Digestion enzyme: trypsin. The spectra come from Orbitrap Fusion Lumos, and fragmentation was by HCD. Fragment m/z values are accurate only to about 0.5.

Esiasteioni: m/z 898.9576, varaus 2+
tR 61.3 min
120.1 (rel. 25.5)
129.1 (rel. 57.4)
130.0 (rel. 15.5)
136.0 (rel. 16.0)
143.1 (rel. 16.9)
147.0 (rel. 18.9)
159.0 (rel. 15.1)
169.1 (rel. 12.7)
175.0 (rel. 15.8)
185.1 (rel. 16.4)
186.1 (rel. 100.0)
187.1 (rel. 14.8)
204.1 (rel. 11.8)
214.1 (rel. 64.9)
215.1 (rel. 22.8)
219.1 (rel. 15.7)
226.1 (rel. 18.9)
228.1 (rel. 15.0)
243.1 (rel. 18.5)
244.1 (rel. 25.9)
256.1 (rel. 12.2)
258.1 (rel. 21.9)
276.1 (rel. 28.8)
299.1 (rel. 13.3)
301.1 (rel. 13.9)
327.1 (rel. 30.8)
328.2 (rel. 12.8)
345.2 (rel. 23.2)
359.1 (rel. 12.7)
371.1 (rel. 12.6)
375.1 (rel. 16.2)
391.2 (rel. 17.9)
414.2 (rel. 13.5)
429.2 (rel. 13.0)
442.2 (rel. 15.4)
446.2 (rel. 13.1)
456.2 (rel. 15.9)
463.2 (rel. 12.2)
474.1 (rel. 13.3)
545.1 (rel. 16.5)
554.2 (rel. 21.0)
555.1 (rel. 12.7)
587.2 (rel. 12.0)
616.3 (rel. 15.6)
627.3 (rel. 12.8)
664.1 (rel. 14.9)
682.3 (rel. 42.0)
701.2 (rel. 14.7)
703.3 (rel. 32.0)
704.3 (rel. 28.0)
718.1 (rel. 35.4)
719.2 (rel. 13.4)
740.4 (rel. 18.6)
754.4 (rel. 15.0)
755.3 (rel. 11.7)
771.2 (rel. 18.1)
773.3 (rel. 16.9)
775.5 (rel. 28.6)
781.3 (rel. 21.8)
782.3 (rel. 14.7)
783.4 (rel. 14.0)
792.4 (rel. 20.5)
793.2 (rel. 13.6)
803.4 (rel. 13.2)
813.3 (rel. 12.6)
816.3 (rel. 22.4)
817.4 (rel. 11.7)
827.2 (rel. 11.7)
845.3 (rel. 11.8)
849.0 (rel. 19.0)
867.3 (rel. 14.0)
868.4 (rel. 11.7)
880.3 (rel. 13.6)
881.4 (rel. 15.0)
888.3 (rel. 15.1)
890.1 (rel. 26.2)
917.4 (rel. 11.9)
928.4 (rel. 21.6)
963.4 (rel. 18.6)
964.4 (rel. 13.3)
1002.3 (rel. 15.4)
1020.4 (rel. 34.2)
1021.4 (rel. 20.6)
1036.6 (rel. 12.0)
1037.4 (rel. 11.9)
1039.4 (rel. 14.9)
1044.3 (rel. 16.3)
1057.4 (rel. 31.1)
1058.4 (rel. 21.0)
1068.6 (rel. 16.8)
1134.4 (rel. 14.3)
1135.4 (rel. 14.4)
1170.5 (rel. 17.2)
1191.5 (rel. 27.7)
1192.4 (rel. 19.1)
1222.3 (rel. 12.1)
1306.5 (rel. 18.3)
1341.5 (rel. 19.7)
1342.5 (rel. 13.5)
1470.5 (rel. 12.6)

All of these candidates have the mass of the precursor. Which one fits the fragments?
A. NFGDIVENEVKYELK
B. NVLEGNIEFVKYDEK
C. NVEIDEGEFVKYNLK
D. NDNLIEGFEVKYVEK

The answer is B. Count the b and y ions that match: 3 for A, 18 for B, 5 for C and 3 for D.

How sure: 0.99
Fragment assignments: imm(F) (120.1), y1-18 (129.1), imm(Y) (136.0), y1 (147.0), a2 (186.1), b2 (214.1), y2-18 (258.1), y2 (276.1), a3 (299.1), b3 (327.1), y3 (391.2), b4 (456.2), y4 (554.2), b6 (627.3), y5 (682.3), b7 (740.4), y6 (781.3), y13^2 (792.4), p-18^2 (890.1), y7 (928.4), y8 (1057.4), y8 M+1 (1058.4), y9 (1170.5), y11 (1341.5), y11 M+1 (1342.5), y12 (1470.5)